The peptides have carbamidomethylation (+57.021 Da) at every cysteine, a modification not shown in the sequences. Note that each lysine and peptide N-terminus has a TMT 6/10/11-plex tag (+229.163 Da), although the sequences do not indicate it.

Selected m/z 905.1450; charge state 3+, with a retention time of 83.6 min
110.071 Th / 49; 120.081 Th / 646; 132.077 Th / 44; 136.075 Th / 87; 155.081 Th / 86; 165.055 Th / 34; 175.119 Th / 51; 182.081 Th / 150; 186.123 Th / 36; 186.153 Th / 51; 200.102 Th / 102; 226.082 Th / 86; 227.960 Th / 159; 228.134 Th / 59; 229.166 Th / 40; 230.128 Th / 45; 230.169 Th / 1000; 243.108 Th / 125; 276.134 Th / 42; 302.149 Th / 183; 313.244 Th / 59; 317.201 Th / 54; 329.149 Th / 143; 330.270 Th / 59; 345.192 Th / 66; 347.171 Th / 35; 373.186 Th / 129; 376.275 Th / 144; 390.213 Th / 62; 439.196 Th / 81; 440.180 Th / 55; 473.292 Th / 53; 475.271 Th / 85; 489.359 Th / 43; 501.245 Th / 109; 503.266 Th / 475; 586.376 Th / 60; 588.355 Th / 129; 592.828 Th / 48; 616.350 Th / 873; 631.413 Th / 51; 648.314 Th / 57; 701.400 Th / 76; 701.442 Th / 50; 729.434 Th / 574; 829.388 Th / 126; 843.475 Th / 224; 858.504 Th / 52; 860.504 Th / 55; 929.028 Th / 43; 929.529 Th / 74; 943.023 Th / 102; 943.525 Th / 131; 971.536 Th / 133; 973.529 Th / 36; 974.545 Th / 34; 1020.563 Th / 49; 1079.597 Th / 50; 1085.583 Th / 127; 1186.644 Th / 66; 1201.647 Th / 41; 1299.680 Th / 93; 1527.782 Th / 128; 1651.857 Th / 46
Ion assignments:
182.081  y1 +Y
329.149  y2 +F
829.388  y7
1186.644  y8 +K
317.201  b1 +S
503.266  b3 +GE
616.350  b4 +L
729.434  b5 +I
843.475  b6 +N
971.536  b7 +Q
1085.583  b8 +N
1299.680  b10 +VD
1527.782  b12 +LD
943.023  b13++ +K
439.196  y3-H2O
440.180  y3-NH3
475.271  a3
588.355  a4
701.442  a5
155.081  int. PG
200.102  int. AQ
228.134  int. IN
243.108  int. NQ
276.134  int. QF
302.149  int. PGF
347.171  int. FAQ
373.186  int. PGFA
473.292  int. DK
501.245  int. PGFAQ
586.376  int. LDK
648.314  int. PGFAQF
701.400  int. DLDK
120.081  Imm-F
136.075  Imm-Y
230.169  intact tag
943.525  b13++ 13C
First choice: SGELINQNVDLDKPGFAQFY [high]
PTMs: only the fixed ones | Calculated monoisotopic mass: 2712.4165 Da | Error: -1.2 ppm | Explained intensity: 81% | Bonds covered: 12 of 19 | Taxon: Drosophila melanogaster | Peptide ends: one end was not made by the enzyme | Order not fixed by the main ion series: G2-E3, V9-D10, L11-D12, P14-Q18

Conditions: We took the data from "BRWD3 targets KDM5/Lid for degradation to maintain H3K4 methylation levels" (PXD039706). The biological material was derived from Drosophila melanogaster. Sample conditions: material: embryos; time: 18-24 h after egg laying; extract: anti-HA immunoprecipitation; mixed conditions: BRWD3-HA IP and Oregon-R control IP, 3 replicates each. Digestion protease: trypsin. Recorded with HCD fragmentation (instrument: Orbitrap Fusion).